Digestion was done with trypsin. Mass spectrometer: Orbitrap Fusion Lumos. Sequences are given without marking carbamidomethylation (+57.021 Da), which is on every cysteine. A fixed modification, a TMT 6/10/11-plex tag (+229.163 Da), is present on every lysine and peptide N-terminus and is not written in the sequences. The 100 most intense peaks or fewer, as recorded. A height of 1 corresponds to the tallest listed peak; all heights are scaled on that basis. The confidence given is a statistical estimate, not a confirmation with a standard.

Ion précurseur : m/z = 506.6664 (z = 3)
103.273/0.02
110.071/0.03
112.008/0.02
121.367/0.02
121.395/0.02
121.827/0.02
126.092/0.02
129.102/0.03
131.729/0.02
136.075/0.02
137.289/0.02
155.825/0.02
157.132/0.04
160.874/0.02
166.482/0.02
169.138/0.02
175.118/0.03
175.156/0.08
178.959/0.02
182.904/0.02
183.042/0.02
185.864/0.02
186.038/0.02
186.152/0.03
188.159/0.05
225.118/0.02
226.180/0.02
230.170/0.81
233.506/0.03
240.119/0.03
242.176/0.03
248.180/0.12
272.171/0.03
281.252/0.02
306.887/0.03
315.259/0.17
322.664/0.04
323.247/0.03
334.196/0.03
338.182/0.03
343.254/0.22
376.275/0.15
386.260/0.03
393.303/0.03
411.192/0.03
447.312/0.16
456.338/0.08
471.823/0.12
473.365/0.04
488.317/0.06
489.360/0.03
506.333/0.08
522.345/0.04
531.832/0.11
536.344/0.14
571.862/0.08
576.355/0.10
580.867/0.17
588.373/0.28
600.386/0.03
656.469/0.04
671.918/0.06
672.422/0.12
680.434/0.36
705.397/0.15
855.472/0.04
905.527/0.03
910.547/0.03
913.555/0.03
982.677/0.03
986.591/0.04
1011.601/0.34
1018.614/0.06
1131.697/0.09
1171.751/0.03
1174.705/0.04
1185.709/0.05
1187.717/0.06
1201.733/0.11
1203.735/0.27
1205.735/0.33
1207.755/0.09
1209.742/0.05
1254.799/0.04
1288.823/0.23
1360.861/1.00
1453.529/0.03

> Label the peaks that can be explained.
| m/z | ion |
|---|---|
| 230.170 | whole tag |
| 315.259 | a1 |
| 343.254 | b1 |
| 376.275 | y1 |
| 447.312 | y2 |
| 456.338 | b2 |
| 471.823 | b4^2 |
| 531.832 | y5^2 |
| 536.344 | b5^2 |
| 571.862 | b6^2 |
| 576.355 | y3 |
| 588.373 | y6^2 |
| 705.397 | y4 |

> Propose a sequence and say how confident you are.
{"ILKEEAK": "confident"}